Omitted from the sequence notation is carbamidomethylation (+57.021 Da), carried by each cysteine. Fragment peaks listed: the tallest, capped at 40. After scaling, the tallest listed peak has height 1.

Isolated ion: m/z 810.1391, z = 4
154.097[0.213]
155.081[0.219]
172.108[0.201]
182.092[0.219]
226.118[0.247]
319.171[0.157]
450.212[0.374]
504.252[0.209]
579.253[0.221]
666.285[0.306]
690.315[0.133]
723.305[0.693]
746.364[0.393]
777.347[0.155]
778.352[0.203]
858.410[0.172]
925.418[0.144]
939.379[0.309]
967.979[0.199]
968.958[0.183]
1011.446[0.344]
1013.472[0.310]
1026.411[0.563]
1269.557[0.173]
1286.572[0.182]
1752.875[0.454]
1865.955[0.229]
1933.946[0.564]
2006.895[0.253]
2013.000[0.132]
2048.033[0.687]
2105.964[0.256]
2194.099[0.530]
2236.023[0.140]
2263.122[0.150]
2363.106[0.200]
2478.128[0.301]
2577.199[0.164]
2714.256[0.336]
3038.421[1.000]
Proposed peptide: QAPQVHVDKEVAHRPGSDLFSESGSEMSGR - 99%
Elemental formula: C135H213N43O48S
Theoretical neutral mass: 3236.5269 Da
Share of listed intensity explained: 73%
Bonds covered: 15 of 29
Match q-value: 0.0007
Taxon: Cricetulus griseus
Order not fixed by the main ion series: Q1-A2, P3-V5, K9-E10, A12-D18, L19-F20, E22-S23, S28-R30
Fragment ions:
internal-PG	155.081
a2	172.108
b2-H2O	182.092
internal-PQ	226.118
y3	319.171
y4	450.212
y5	579.253
y6	666.285
y7	723.305
b8-NH3	858.410
y9	939.379
b18-NH3^2	967.979
y28^3	1013.472
y10	1026.411
y12	1286.572
b18-H2O	1933.946
y19	2006.895
b19-NH3	2048.033
y20	2105.964
b20-H2O	2194.099
y22	2363.106
y23	2478.128
y24	2577.199
y25	2714.256
y28	3038.421

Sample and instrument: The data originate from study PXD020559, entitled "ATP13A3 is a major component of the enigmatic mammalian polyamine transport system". Organism: Cricetulus griseus. Conditions of this sample: strain: CHO cells; material: cells; extract: membrane fraction. For digestion, trypsin was used. Measurements were performed with Q Exactive HF as the instrument. These are deconvoluted peaks, so an ion of higher charge, the precursor included, can appear at its 1+ m/z.